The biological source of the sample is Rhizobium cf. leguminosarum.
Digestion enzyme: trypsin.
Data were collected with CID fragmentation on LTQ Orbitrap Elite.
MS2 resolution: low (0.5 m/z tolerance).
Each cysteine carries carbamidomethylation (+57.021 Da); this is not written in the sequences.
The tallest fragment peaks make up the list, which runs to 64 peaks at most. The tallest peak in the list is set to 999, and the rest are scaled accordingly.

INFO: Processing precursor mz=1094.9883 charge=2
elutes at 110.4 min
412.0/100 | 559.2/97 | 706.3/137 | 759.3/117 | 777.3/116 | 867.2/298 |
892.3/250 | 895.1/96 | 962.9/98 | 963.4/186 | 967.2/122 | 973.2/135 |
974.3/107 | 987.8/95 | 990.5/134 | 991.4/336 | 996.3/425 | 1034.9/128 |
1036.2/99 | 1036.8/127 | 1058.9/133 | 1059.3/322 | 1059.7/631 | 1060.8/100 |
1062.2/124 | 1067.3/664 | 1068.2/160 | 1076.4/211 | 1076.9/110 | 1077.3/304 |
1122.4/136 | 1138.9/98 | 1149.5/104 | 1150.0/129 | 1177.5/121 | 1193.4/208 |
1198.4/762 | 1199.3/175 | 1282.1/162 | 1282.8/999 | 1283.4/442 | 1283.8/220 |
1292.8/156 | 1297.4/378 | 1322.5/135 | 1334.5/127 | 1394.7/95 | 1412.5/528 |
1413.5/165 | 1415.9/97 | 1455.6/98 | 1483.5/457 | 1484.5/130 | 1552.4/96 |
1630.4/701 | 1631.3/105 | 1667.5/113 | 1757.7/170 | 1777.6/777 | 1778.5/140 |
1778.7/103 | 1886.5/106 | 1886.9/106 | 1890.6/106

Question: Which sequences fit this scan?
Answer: SPNIFFADVMAEDDDFLDK 99%

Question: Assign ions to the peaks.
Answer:
ion	m/z
b4	412.0
b5	559.2
b6	706.3
b7-H2O	759.3
b7	777.3
y7	867.2
b8	892.3
b9	991.4
y8	996.3
y9	1067.3
y9 iso1	1068.2
b10	1122.4
b11	1193.4
y10	1198.4
y10 iso1	1199.3
y11	1297.4
b12	1322.5
y12	1412.5
y12 iso1	1413.5
y13	1483.5
y13 iso1	1484.5
b14	1552.4
y14	1630.4
y14 iso1	1631.3
b15	1667.5
y15	1777.6
y15 iso1	1778.5
y16	1890.6

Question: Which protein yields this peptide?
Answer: Aldehyde dehydrogenase (adh, A0ACD5F2G1, Rhizobium leguminosarum), residues 263 to 281 (other genes whose proteins hold it: 18).